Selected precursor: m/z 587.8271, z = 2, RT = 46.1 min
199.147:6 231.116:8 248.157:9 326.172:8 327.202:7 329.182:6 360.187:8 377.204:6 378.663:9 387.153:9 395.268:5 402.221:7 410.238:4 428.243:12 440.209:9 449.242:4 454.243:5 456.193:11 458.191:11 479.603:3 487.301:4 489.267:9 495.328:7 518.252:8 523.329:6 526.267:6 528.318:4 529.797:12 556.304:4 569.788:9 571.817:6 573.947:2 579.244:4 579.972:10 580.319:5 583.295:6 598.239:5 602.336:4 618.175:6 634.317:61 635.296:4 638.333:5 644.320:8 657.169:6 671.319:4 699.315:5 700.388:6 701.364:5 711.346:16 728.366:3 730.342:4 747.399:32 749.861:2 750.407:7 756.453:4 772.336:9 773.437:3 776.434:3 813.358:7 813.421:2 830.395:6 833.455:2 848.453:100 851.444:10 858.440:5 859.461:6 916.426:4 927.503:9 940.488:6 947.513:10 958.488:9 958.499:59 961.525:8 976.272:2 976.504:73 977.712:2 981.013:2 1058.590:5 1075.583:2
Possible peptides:
1. VVQTIWAETK [50%]
2. VVQTLWAETK [50%]
Assignments (best match): 199.147 [b2+], 248.157 [y2+], 327.202 [b3+], 329.182 [VQT internal], 377.204 [y3+], 410.238 [b4-H2O+], 428.243 [b4+], 523.329 [b5-H2O+], 634.317 [y5+], 747.399 [y6+], 848.453 [y7+], 927.503 [b8+], 958.499 [y8-H2O+], 976.504 [y8+], 1075.583 [y9+]

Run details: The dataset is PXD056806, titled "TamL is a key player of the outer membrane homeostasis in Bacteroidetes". The specimen is from Flavobacterium johnsoniae. Sample conditions: medium: CYE medium. The digesting enzyme was trypsin. The instrument in this experiment was timsTOF Pro.